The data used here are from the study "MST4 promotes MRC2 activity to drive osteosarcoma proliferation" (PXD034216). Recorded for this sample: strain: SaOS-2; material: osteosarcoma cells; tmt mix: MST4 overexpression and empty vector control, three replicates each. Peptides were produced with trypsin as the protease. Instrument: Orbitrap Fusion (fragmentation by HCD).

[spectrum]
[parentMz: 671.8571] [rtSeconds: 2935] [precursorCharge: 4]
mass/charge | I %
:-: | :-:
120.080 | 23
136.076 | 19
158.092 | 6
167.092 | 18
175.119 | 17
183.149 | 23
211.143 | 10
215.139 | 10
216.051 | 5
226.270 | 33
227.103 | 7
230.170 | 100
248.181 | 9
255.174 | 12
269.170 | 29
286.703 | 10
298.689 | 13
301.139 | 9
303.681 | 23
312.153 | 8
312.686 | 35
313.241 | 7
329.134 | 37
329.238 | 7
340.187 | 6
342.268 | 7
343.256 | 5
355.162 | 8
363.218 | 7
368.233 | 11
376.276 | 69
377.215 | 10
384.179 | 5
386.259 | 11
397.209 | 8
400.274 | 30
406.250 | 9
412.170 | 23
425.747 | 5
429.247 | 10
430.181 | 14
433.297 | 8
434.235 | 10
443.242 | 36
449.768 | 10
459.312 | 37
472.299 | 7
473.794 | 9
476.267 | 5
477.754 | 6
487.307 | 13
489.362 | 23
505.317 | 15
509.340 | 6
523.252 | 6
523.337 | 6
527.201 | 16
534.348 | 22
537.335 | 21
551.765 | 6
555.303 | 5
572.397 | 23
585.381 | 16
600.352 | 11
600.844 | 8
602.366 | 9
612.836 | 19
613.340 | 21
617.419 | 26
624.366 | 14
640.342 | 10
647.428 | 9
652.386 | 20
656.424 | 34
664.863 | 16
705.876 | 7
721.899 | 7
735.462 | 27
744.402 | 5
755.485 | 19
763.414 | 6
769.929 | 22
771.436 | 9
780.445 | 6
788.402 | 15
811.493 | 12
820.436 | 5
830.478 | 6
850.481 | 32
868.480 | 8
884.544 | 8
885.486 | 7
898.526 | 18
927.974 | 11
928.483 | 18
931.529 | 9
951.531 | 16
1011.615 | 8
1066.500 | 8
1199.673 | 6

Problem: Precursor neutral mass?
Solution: 2683.399 Da, found by subtracting 1.00728 from the m/z and multiplying the difference by 4.

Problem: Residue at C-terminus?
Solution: Lysine, written K.

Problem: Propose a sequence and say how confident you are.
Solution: [TMT6plex]-VAHSFNC[Carbamidomethyl]TPIEGMLSH[Carbamidomethyl]QLK[TMT6plex]
Estimated probability: 0.90
Also possible: none

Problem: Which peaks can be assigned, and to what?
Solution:
F immonium	120.080
whole tag	230.170
b3++	269.170
b4-H2O++	303.681
b4++	312.686
b1	329.238
int(PIE)	340.187
y1	376.276
b5-H2O++	377.215
int(PIEG)	397.209
b2	400.274
y4++	406.250
b6-H2O++	434.235
b6++	443.242
y5++	449.768
y2	489.362
a3	509.340
b7++	523.252
b3	537.335
y3	617.419
b4	624.366
y9++	664.863
y11++	769.929
b5	771.436
y4	811.493
b6	885.486
y5	898.526
y6	1011.615
y8	1199.673

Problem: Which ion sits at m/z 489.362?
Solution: m/z 489.362 is identified as y2, representing the last 2 residues (LK), charge 1+.